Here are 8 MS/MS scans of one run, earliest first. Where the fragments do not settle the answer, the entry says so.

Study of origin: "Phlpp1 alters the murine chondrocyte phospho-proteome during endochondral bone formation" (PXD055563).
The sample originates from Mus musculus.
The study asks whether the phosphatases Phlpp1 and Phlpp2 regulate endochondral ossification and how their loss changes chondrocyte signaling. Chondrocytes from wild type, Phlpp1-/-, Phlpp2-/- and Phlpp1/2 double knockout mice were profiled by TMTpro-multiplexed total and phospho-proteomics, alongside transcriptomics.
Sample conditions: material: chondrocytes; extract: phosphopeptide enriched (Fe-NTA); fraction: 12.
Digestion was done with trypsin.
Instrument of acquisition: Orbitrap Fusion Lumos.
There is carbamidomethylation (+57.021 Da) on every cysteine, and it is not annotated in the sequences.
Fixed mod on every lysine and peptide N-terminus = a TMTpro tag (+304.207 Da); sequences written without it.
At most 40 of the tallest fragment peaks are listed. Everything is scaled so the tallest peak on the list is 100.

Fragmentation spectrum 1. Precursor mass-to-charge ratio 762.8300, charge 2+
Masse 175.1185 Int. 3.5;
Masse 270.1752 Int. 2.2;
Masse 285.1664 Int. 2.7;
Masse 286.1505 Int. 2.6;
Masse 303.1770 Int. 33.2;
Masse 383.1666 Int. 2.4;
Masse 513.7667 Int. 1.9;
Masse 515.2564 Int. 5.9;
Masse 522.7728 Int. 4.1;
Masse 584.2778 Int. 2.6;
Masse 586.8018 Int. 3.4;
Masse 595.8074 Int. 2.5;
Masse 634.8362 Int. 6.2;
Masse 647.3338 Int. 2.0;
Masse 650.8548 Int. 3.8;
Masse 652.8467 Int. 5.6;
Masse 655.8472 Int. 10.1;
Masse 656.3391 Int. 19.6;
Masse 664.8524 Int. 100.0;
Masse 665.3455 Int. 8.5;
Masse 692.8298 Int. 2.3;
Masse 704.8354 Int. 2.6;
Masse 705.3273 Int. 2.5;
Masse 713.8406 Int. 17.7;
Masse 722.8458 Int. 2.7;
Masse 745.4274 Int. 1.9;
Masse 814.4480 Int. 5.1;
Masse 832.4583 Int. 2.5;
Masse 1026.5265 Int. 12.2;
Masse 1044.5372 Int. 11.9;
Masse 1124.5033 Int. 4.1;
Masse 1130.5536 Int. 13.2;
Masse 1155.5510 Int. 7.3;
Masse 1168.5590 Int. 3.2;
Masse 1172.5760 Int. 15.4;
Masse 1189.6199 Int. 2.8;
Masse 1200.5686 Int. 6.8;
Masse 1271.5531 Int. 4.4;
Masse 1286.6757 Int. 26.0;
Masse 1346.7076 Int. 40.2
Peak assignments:
175.12 → y1
303.18 → y2
515.26 → y4
285.17 → y2-H2O
286.15 → y2-NH3
584.28 → y5-H3PO4
745.43 → b4-H3PO4
1124.50 → b7-H3PO4
713.84 → prec-H3PO4^2+
Peptide matches:
#1 S[Phospho]QSRS[Phospho]PDQR [80%]
#2 SQS[Phospho]RS[Phospho]PDQR [20%]
Same sequence; the site is what is uncertain.

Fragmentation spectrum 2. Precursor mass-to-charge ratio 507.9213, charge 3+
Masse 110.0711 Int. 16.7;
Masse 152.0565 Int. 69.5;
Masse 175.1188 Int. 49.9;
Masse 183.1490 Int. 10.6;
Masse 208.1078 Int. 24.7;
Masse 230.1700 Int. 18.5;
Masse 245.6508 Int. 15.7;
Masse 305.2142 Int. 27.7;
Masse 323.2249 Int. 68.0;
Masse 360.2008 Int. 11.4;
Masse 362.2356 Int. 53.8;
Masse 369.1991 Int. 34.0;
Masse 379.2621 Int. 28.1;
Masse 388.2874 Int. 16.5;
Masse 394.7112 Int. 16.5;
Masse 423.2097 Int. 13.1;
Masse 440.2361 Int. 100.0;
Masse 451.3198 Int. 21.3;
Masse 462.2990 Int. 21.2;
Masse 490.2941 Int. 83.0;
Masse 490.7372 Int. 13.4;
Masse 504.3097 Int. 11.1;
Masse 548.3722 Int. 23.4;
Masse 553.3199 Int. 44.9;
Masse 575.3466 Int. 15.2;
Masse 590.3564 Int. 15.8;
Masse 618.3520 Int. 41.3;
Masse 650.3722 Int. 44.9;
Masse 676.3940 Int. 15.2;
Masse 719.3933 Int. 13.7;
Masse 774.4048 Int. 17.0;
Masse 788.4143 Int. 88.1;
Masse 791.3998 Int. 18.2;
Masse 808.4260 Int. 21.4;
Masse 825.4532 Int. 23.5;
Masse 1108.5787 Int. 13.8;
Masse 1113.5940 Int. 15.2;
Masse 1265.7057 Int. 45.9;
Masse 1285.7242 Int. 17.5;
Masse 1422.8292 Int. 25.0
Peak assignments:
175.12 → y1
369.20 → y3
440.24 → y4
553.32 → y5
650.37 → y6
362.24 → b1
490.29 → b2
618.35 → b3
423.21 → y4-NH3
719.39 → y7-H3PO4
360.20 → y7-H3PO4^2+
774.40 → b5-H3PO4
462.30 → a2
590.36 → a3
110.07 → Imm-H
305.21 → whole tag
Peptide matches:
#1 GQQSS[Phospho]PIAGHR [99%]
PTMs: phosphorylation on S5

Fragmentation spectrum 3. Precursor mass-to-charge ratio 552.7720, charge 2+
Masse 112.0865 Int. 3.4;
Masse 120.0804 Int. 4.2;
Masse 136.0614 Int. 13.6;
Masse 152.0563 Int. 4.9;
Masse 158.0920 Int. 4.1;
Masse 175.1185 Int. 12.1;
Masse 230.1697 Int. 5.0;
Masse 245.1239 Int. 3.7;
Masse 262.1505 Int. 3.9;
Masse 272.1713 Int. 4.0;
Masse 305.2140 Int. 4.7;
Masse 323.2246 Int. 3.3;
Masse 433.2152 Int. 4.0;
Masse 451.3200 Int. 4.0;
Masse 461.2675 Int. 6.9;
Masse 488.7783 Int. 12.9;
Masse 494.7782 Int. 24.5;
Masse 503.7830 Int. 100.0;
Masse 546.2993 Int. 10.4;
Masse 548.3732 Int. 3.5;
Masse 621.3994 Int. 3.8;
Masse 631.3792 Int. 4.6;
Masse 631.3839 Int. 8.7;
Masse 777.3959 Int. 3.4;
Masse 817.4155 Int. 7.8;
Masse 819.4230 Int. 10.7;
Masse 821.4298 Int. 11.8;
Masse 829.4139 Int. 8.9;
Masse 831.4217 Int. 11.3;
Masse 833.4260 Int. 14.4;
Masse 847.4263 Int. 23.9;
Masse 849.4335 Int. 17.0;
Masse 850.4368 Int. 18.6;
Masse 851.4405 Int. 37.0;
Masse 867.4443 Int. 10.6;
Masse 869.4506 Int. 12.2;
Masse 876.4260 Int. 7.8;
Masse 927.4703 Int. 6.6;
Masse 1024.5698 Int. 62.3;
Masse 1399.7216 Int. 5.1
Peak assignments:
175.12 → y1
262.15 → y2
433.22 → y4
546.30 → y5
158.09 → y1-NH3
245.12 → y2-NH3
461.27 → b2-H3PO4
631.38 → b4-H3PO4
503.78 → prec-H3PO4^2+
112.09 → Imm-R-NH3
305.21 → whole tag
Peptide matches:
#1 S[Phospho]SLGNSR [55%]
#2 SS[Phospho]LGNSR [40%]
Same sequence; the site is what is uncertain.

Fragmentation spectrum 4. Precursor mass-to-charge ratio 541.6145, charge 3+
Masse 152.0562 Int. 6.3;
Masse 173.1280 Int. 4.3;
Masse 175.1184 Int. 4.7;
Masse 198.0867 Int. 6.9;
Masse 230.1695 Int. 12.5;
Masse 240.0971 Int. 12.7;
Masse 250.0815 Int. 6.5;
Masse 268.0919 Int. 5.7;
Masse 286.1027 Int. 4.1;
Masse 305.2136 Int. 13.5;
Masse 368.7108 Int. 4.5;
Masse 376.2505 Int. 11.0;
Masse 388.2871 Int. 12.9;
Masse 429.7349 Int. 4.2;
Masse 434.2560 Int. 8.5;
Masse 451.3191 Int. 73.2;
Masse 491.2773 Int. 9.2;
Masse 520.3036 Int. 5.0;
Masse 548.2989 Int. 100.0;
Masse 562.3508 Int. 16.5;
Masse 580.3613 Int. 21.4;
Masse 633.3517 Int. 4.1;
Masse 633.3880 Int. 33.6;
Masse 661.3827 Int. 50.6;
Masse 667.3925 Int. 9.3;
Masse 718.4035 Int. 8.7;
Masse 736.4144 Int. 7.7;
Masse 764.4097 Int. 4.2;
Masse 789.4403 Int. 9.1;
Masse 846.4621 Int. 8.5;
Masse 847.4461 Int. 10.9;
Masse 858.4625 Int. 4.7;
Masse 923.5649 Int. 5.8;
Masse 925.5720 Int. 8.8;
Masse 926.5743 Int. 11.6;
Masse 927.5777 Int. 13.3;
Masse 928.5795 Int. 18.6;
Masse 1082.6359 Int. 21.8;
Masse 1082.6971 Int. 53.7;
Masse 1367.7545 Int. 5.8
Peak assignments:
451.32 → y1
580.36 → y2
667.39 → y3
434.26 → b1
491.28 → b2
548.30 → b3
661.38 → b4
789.44 → b5
562.35 → y2-H2O
736.41 → y4-H3PO4
368.71 → y4-H3PO4^2+
858.46 → b6-H3PO4
520.30 → a3
633.39 → a4
305.21 → whole tag
Peptide matches:
#1 EGGIQS[Phospho]SEK [98%]
PTMs: phosphorylation on S6

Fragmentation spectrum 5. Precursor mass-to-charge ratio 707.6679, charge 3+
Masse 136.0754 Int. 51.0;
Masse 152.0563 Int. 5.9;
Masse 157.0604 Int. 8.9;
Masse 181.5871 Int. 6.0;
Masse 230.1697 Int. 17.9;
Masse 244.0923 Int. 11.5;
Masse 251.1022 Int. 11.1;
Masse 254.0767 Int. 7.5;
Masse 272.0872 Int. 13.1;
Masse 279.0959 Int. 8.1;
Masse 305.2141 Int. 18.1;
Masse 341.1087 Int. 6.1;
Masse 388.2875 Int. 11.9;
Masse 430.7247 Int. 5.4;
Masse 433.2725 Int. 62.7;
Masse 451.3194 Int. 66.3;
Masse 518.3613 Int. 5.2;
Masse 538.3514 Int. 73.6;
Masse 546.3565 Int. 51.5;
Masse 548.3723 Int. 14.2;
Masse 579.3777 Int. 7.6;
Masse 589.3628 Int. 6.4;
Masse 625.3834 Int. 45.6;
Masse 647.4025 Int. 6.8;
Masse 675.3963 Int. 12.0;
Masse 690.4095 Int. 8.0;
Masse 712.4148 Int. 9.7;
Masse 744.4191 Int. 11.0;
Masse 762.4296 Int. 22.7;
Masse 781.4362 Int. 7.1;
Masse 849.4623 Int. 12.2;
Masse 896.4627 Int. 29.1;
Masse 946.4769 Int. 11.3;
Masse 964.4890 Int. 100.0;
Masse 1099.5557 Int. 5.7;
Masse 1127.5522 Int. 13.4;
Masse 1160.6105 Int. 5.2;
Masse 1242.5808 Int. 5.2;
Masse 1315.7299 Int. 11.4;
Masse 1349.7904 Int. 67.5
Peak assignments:
451.32 → y1
538.35 → y2
625.38 → y3
712.41 → y4
433.27 → b1
546.36 → b2
675.40 → b3
762.43 → b4
849.46 → b5
964.49 → b6
1127.55 → b7
1242.58 → b8
781.44 → y5-H3PO4
896.46 → y6-H3PO4
744.42 → b4-H2O
946.48 → b6-H2O
518.36 → a2
647.40 → a3
1099.56 → a7
251.10 → int DY-CO
279.10 → int DY
136.08 → Imm-Y
305.21 → whole tag
Peptide matches:
#1 QIESSDYDS[Phospho]SSSK [90%]
#2 QIESSDYDSS[Phospho]SSK [10%]
Same sequence; the site is what is uncertain.
PTMs: phosphorylation on S9

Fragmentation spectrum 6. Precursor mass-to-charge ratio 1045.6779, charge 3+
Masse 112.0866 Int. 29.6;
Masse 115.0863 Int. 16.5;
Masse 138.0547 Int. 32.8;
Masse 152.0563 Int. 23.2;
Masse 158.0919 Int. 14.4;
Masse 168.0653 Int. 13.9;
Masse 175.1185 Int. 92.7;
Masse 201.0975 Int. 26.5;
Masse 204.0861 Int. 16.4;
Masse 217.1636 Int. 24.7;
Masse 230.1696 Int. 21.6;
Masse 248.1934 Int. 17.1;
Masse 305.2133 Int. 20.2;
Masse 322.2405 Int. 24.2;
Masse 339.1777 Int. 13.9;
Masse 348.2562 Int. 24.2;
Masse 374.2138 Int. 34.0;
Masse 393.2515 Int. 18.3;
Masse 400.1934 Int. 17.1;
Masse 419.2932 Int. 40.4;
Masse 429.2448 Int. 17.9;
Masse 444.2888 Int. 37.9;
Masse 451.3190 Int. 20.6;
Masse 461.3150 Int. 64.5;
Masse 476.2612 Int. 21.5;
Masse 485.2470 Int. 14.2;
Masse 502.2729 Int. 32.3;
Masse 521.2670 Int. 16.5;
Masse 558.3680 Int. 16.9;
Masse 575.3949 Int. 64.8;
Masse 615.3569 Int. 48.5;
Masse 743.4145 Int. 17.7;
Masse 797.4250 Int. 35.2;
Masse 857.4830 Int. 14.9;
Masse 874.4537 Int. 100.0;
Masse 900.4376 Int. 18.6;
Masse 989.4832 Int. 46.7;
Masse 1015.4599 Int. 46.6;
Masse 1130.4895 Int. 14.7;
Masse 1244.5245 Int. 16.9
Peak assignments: no assignments
Peptide matches: unassigned

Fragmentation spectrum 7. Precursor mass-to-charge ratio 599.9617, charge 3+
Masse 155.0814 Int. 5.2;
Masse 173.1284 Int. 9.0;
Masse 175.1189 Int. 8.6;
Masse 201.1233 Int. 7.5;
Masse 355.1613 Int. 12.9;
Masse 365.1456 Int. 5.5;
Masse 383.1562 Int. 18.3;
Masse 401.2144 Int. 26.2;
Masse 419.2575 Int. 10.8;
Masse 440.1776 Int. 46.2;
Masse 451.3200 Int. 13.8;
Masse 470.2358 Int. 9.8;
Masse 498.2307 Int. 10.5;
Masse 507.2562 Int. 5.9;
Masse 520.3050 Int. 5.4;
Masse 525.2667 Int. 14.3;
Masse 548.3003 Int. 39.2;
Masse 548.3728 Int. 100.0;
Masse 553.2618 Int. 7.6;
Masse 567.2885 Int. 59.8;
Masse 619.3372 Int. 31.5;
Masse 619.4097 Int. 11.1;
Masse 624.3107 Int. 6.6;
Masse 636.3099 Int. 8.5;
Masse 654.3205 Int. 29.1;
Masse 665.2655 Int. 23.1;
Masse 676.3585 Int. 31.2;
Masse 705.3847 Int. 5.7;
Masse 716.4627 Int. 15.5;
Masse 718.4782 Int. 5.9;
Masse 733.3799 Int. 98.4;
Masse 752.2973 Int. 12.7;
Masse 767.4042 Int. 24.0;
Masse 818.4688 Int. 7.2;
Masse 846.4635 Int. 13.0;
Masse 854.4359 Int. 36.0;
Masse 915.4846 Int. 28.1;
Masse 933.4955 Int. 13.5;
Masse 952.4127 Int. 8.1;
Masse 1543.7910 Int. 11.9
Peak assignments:
175.12 → y1
401.21 → y3
665.27 → y5
752.30 → y6
952.41 → y8
419.26 → b1
548.30 → b2
619.34 → b3
676.36 → b4
733.38 → b5
846.46 → b6
933.50 → b7
470.24 → y4-H3PO4
567.29 → y5-H3PO4
654.32 → y6-H3PO4
767.40 → y7-H3PO4
854.44 → y8-H3PO4
915.48 → b7-H2O
520.31 → a2
705.38 → a5
818.47 → a6
173.13 → int LS-CO
201.12 → int LS
Peptide matches:
#1 NEAGGLSLSPS[Phospho]PER [99%]
PTMs: phosphorylation on S11

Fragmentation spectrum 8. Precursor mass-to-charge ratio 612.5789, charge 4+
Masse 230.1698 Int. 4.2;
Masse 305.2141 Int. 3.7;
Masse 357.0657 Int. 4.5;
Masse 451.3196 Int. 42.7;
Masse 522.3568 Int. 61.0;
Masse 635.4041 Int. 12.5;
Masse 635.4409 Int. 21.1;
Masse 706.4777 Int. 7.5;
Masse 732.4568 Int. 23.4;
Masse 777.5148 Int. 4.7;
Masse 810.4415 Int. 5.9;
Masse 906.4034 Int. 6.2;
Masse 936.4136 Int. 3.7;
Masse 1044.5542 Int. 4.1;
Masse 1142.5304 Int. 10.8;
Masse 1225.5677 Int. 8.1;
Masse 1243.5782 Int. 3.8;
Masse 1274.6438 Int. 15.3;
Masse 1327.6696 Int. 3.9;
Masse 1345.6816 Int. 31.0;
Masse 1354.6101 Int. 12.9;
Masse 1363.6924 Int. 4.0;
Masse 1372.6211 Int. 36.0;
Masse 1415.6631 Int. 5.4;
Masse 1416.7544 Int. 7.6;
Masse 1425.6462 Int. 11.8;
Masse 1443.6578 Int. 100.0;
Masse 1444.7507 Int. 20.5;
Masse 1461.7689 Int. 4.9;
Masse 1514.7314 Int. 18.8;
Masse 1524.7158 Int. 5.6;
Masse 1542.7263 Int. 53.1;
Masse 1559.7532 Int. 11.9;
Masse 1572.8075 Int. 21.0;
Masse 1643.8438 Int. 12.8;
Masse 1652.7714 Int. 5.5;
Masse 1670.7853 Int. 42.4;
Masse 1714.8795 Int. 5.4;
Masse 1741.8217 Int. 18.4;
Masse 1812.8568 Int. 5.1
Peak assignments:
451.32 → y1
522.36 → y2
635.44 → y3
706.48 → y4
777.51 → y5
906.40 → b4
1142.53 → b6
1243.58 → b7
1372.62 → b8
1443.66 → b9
1542.73 → b10
1670.79 → b11
1741.82 → b12
1812.86 → b13
1044.55 → b6-H3PO4
1225.57 → b7-H2O
1274.64 → b8-H3PO4
1354.61 → b8-H2O
1345.68 → b9-H3PO4
1425.65 → b9-H2O
1444.75 → b10-H3PO4
1524.72 → b10-H2O
1572.81 → b11-H3PO4
1652.77 → b11-H2O
1643.84 → b12-H3PO4
1714.88 → b13-H3PO4
1415.66 → a9
1514.73 → a10
305.21 → whole tag
Peptide matches:
#1 YRS[Phospho]DVHTEAVQAALAK [70%]
#2 Y[Phospho]RSDVHTEAVQAALAK [25%]
Same sequence; the site is what is uncertain.